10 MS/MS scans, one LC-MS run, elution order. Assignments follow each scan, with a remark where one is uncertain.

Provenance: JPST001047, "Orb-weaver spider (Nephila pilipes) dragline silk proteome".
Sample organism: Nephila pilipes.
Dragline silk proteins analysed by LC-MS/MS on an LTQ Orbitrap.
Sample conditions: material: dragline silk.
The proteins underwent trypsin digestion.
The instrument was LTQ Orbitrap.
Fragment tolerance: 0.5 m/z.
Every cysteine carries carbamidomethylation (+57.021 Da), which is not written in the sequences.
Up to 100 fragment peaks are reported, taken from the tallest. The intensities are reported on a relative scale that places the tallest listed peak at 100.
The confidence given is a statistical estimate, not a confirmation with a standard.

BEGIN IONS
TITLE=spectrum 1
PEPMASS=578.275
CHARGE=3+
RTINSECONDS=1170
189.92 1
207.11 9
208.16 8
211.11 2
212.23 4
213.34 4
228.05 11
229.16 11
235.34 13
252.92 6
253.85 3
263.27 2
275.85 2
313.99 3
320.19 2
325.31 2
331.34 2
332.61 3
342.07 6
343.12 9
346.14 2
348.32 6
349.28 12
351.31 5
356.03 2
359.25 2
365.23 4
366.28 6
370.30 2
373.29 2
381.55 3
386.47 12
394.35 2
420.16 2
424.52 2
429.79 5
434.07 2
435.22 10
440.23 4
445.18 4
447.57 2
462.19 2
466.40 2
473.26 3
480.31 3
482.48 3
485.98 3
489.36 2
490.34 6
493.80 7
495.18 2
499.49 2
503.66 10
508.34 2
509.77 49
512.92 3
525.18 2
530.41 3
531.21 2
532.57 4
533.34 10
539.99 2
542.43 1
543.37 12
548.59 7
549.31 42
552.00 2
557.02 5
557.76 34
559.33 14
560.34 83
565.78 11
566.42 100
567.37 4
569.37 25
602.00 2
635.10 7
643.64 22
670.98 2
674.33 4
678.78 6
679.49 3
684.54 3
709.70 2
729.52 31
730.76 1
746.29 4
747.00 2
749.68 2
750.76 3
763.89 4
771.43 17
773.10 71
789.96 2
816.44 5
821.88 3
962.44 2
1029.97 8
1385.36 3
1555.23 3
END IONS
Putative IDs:
1. TSSTAQGNSKPPN(deam)NNSK - 80%
2. TSSTAQGNSKPPNN(deam)NSK - 10%
3. TSSTAQGNSKPPNNN(deam)SK - 5%
Too few site-determining ions to place the modification firmly.
Precursor neutral mass: 1731.803 Da
Peak annotations under the best match: 348.32 y3, 349.28 a4, 445.18 y4-17, 493.80 y9^2, 509.77 y15-18^3, 530.41 b11^2, 559.33 b6-17 or y5-18, 643.64 y12^2, 674.33 y6, 678.78 y13^2, 729.52 y14^2, 771.43 y7, 773.10 y15^2, 962.44 b10

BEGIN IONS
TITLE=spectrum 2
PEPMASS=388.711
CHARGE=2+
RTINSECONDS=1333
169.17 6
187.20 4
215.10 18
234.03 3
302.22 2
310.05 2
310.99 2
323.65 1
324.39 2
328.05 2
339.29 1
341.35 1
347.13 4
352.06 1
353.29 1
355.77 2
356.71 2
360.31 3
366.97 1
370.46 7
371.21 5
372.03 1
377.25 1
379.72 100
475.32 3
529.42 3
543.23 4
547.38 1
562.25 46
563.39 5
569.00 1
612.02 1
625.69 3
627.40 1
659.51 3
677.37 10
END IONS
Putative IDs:
1. VN(deam)SGALSK - 99%
Chemical formula: C32H57N9O13 | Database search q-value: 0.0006 | Precursor neutral mass: 775.407 Da
Peak annotations: 187.20 a2, 215.10 b2, 234.03 y2, 302.22 b3, 347.13 y3, 379.72 precursor-18^2, 475.32 y5, 543.23 b6, 562.25 y6, 563.39 y6 iso1, 677.37 y7

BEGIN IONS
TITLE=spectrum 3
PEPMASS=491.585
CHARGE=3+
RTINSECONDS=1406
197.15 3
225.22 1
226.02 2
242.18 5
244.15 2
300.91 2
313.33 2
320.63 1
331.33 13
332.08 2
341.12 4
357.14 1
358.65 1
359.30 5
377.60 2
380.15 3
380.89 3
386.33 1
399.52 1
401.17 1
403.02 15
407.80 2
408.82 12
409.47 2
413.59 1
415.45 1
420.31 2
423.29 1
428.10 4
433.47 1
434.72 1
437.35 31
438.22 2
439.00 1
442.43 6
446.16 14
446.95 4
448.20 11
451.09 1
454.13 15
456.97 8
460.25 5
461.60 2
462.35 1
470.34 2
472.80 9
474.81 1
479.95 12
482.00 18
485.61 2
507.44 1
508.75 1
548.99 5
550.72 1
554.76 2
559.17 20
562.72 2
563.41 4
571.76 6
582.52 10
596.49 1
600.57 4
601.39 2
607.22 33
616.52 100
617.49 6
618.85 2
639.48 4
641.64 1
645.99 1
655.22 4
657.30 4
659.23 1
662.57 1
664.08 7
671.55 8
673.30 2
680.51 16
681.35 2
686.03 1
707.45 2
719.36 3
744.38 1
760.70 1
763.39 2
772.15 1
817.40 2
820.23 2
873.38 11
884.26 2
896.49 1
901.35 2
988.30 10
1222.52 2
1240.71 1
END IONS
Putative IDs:
1. LKDKN(deam)GPCVEPSK - 99%
Chemical formula: C62H105N17O22S | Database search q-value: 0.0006 | Precursor neutral mass: 1471.733 Da
Peak annotations: 242.18 b2, 331.33 y3, 408.82 y7^2, 437.35 y8^2, 454.13 y12^3, 460.25 y4, 559.17 y5 or y10^2, 562.72 b10-18^2, 571.76 b10^2, 607.22 y11-18^2, 616.52 y11^2, 657.30 b6, 664.08 b12^2, 671.55 y12-18^2, 680.51 y12^2, 719.36 y6, 873.38 y8, 988.30 y9

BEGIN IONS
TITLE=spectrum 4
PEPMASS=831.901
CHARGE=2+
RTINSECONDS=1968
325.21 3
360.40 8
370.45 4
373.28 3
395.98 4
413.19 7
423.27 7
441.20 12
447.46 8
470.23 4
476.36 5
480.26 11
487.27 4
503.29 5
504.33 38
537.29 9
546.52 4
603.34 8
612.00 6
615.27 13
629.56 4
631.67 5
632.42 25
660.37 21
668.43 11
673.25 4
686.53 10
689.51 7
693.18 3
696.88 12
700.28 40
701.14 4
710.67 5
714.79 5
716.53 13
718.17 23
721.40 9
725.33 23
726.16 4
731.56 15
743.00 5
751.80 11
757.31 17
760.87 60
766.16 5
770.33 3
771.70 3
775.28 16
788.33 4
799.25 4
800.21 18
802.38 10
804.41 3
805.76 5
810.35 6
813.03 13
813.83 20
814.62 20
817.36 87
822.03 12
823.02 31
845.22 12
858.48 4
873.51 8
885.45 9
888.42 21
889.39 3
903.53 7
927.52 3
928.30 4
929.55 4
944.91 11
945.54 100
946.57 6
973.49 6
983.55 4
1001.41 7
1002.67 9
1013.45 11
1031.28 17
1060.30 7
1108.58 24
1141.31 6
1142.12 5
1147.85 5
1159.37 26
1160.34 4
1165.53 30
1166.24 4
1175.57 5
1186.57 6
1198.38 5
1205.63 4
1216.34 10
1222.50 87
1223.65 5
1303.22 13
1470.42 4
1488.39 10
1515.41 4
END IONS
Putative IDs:
1. AAAGGLGGYGAGQQGSGQR - 99%
Chemical formula: C67H107N25O25 | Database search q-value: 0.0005 | Precursor neutral mass: 1661.787 Da
Peak annotations: 360.40 y3, 413.19 a6, 423.27 b6-18, 441.20 b6, 470.23 a7, 480.26 b7-18, 487.27 y5-17, 504.33 y5, 537.29 b8-18, 615.27 y6-17, 632.42 y6, 668.43 y14^2, 696.88 y15^2, 700.28 b9-18, 701.14 b9-18 iso1, 718.17 b9, 725.33 y16^2, 757.31 b10-18, 760.87 y17^2, 775.28 b10, 817.36 y8, 823.02 precursor-18^2, 885.45 b12-18, 888.42 y9, 889.39 y9 iso1, 903.53 b12, 927.52 y10-18, 928.30 y10-17, 945.54 y10, 946.57 y10 iso1, 1013.45 b13-18, 1031.28 b13, 1108.58 y11, 1159.37 b14, 1160.34 b14 iso1, 1165.53 y12, 1216.34 b15, 1222.50 y13, 1223.65 y13 iso1

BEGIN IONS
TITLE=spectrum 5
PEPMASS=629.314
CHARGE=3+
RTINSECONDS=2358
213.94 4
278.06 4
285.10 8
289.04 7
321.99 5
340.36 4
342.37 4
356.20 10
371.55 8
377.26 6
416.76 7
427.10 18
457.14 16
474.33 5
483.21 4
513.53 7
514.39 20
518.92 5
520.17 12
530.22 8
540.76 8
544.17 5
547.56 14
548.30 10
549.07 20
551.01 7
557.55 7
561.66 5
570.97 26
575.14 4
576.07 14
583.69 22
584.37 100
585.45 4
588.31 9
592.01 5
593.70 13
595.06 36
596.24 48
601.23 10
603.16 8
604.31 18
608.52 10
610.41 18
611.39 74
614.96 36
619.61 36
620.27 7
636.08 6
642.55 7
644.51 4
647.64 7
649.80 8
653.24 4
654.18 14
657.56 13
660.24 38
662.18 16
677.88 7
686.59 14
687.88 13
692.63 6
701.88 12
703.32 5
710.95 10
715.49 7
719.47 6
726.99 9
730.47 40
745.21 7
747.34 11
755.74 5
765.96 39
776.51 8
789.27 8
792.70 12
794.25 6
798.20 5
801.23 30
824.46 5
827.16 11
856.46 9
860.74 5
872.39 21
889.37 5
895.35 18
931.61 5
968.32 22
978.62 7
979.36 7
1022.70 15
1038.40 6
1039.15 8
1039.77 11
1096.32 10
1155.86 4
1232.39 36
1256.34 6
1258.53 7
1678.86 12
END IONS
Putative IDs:
1. AAAAAAGGLGGYGAGQQGPGQR - 99%
Chemical formula: C78H124N28O27 | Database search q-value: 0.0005 | Precursor neutral mass: 1884.920 Da
Peak annotations: 213.94 b3, 356.20 b5 or b10^2, 427.10 b6, 457.14 y4, 514.39 y5, 530.22 b14^2, 588.31 y12^2, 654.18 b9, 677.88 b17-18^2, 686.59 b17^2, 701.88 y15^2, 715.49 b18^2, 730.47 y16^2, 765.96 y17^2, 801.23 y18^2, 827.16 y8, 856.46 b21^2, 872.39 y20^2, 1232.39 y13

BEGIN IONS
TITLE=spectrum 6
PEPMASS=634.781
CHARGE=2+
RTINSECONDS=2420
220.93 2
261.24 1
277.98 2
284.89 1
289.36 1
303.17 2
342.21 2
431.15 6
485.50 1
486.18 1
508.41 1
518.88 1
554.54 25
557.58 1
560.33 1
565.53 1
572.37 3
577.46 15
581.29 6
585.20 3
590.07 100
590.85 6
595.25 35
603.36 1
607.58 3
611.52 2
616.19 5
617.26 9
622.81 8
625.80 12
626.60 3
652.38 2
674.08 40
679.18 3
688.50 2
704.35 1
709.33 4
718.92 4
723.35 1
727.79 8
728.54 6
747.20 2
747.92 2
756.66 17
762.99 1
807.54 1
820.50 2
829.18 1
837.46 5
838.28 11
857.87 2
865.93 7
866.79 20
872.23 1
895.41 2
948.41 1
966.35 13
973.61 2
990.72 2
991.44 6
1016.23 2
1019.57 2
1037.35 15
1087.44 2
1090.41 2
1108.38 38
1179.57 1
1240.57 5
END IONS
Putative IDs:
1. GYGPGYGGEGAAAAA - 99%
Chemical formula: C55H77N15O20 | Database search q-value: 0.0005 | Precursor neutral mass: 1267.547 Da
Peak annotations: 277.98 b3, 303.17 y4, 431.15 y6, 595.25 b6, 617.26 y8, 625.80 precursor-18^2, 652.38 b7, 674.08 y9, 709.33 b8, 837.46 y10, 838.28 b9, 966.35 b11, 991.44 y12, 1037.35 b12, 1090.41 b13-18, 1108.38 b13

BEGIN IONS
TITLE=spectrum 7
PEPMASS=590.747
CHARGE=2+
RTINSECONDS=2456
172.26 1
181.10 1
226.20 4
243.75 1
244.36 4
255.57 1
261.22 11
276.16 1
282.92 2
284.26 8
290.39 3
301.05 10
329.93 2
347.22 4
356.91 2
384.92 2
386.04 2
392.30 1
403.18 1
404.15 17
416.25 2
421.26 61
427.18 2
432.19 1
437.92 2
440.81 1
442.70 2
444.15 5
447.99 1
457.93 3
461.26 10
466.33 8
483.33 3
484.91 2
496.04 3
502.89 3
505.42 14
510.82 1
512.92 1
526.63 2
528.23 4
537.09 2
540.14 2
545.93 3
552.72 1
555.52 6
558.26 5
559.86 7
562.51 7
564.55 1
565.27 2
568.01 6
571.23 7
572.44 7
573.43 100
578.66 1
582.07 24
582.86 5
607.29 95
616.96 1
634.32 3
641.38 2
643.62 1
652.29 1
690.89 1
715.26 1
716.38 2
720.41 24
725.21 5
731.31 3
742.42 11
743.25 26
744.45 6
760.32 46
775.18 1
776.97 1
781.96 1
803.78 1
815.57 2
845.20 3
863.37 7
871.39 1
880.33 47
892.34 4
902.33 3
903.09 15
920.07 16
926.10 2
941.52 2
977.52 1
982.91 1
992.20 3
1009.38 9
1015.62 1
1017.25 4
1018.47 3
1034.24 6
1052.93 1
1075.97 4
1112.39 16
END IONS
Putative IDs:
1. GNECLWCNK - 99%
Chemical formula: C48H73N15O16S2 | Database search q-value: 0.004 | Precursor neutral mass: 1179.479 Da
Peak annotations: 261.22 y2, 284.26 b3-17, 301.05 b3, 404.15 y3-17, 421.26 y3, 444.15 b4-17, 461.26 b4, 505.42 y7^2, 582.07 precursor-18^2, 607.29 y4, 720.41 y5, 742.42 b6-18, 743.25 b6-17, 744.45 b6-17 iso1, 760.32 b6, 863.37 y6-17, 880.33 y6, 892.34 a7, 902.33 b7-18, 920.07 b7, 1009.38 y7

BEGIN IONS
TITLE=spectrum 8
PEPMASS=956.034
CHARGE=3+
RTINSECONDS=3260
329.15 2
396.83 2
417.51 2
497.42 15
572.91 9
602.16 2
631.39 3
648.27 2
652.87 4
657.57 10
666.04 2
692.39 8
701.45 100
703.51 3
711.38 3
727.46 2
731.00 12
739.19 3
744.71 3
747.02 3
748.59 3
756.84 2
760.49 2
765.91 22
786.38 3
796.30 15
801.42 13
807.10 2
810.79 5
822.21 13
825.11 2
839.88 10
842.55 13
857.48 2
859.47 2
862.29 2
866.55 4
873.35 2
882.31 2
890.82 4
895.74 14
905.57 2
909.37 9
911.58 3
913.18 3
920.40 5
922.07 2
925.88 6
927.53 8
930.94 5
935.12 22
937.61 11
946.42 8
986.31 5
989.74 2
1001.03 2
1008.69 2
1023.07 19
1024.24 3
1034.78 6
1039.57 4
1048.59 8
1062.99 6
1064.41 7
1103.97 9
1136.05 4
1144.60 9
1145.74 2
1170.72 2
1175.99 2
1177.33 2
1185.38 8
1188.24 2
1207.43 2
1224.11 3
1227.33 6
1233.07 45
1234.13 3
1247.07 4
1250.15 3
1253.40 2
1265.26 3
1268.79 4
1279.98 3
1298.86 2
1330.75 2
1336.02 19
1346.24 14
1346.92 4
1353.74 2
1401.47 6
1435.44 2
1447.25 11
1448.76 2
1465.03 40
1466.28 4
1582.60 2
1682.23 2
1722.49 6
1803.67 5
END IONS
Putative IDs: unidentified
Precursor neutral mass: 2865.080 Da

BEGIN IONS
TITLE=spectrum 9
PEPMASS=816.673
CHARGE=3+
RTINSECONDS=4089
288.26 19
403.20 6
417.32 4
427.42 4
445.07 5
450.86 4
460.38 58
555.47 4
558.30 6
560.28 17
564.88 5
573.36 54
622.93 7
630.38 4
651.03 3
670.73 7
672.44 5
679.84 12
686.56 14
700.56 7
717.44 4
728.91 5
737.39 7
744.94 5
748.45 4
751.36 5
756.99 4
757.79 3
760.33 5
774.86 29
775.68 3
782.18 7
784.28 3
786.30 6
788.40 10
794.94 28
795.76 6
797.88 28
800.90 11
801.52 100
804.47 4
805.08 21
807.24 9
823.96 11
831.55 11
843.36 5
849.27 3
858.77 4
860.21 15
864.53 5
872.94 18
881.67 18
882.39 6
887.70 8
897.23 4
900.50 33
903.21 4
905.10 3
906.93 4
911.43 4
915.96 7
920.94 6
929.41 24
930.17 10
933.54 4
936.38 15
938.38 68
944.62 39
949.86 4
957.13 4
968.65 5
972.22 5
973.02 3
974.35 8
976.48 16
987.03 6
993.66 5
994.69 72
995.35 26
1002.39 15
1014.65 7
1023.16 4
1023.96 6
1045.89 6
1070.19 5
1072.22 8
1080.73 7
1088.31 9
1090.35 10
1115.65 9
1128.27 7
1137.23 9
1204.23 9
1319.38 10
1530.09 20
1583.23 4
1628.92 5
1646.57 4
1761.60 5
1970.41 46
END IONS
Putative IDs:
1. DNQSDN(deam)GQDDNDN(deam)NVDILGDLR - 55%
2. DNQSDN(deam)GQDDN(deam)DNNVDILGDLR - 20%
3. DNQSDN(deam)GQDDNDNN(deam)VDILGDLR - 15%
Too few site-determining ions to place the modification firmly.
Precursor neutral mass: 2446.997 Da
Peak annotations under the best match: 288.26 y2, 403.20 y3, 445.07 b4, 450.86 y8^2, 460.38 y4, 555.47 y5-18, 560.28 b5, 573.36 y5, 622.93 y11^2, 679.84 y12^2, 686.56 y6, 737.39 y13^2, 774.86 b14^2, 794.94 y14^2, 801.52 y7, 843.36 b8-17, 860.21 b8, 872.94 b16-18^2, 881.67 b16^2, 887.70 y16^2, 900.50 y8, 929.41 b17-18^2, 936.38 y17-18^2 or y17-17^2, 938.38 b17^2, 944.62 y17^2, 994.69 b18^2, 1002.39 y18^2, 1014.65 y9, 1090.35 b10, 1204.23 b11, 1319.38 b12

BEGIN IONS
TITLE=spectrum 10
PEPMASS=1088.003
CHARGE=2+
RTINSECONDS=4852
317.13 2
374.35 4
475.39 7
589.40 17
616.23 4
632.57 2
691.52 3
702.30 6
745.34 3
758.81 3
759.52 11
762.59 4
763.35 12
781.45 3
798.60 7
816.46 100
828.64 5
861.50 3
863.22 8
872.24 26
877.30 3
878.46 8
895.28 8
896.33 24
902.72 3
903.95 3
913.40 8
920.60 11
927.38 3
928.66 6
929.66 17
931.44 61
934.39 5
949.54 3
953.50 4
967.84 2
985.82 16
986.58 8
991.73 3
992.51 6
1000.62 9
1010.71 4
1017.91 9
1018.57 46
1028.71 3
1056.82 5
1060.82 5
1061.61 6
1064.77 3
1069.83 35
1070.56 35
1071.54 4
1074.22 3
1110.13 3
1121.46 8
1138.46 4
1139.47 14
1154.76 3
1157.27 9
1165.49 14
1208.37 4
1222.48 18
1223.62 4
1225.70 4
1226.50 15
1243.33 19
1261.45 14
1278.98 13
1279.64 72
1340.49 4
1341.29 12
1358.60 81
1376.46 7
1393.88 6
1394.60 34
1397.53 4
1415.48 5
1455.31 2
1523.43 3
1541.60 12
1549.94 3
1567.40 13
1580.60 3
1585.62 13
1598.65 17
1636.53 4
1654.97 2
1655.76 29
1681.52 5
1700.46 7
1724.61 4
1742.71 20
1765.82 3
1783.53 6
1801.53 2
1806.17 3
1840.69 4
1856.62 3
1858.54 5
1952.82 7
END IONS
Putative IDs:
1. GFLNSGGFDGGFSN(deam)GGLNTGGLK via the M+1 peak - 85%
Chemical formula: C95H140N26O33 | Precursor neutral mass: 2173.991 Da (M+1 peak)
Peak annotations: 317.13 y3, 374.35 y4, 475.39 y5, 589.40 y6, 616.23 b7-17, 702.30 y7, 759.52 y8, 763.35 b8-17, 816.46 y9, 872.24 y19^2, 877.30 b9-18, 878.46 b9-17, 895.28 b9, 913.40 y10-18, 931.44 y10, 934.39 b10-18, 985.82 y21^2, 992.51 b11-17, 1018.57 y11, 1138.46 b12-18, 1139.47 b12-17, 1165.49 y12, 1222.48 y13, 1223.62 y13 iso1, 1226.50 b13-17, 1243.33 b13, 1261.45 y14-18, 1279.64 y14, 1340.49 b14-18, 1358.60 b14, 1376.46 y15-18, 1394.60 y15, 1397.53 b15-18, 1415.48 b15, 1541.60 y16, 1580.60 y17-18, 1585.62 b17, 1598.65 y17, 1655.76 y18, 1724.61 y19-18, 1742.71 y19, 1840.69 b20-17, 1952.82 y21-17